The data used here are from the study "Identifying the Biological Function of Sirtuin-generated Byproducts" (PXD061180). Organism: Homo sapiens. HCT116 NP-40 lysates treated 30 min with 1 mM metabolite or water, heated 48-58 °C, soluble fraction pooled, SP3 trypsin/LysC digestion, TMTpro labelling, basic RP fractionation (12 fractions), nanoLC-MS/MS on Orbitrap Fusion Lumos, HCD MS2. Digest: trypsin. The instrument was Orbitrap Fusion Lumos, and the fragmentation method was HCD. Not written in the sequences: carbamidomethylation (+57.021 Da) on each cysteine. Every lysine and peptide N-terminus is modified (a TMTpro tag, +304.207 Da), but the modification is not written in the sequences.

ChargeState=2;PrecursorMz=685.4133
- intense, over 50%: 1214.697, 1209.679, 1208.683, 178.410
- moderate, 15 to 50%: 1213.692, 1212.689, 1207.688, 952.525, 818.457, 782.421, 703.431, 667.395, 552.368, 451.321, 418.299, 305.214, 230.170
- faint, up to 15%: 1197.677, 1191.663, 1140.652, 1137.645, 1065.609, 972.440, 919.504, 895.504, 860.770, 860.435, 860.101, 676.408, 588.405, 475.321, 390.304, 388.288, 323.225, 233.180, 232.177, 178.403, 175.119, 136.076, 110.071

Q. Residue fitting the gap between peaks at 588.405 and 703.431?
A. gap=115.026; residue=aspartate (D); residue mass=115.027

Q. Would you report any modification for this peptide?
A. No modification to report.

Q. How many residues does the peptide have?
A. 7 residues.

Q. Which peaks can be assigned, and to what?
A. y1+ +K = 451.321 | y3+ +ES = 667.395 | y4+ +D = 782.421 | y5+ +L = 895.504 | y6+ +G = 952.525 | b1+ +L = 418.299 | b2+ +G = 475.321 | b3+ +L = 588.405 | b4+ +D = 703.431 | b6+ +ES = 919.504 | a1+ = 390.304 | p-H2O++ = 676.408 | cleaved tag = 305.214

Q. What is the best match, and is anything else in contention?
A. LGLDESK
Match confidence: 98%

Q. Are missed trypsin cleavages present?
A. Missed sites: 0.

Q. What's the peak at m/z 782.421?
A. The ion y4+ gives the peak at m/z 782.421; it corresponds to the last 4 residues (DESK), charge 1+.

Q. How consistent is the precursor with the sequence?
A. The error is +0.8 ppm, given a calculated m/z of 685.4128.

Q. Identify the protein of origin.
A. Probable methyltransferase-like protein 25 (METTL25, Q8N6Q8), residues 518 to 524.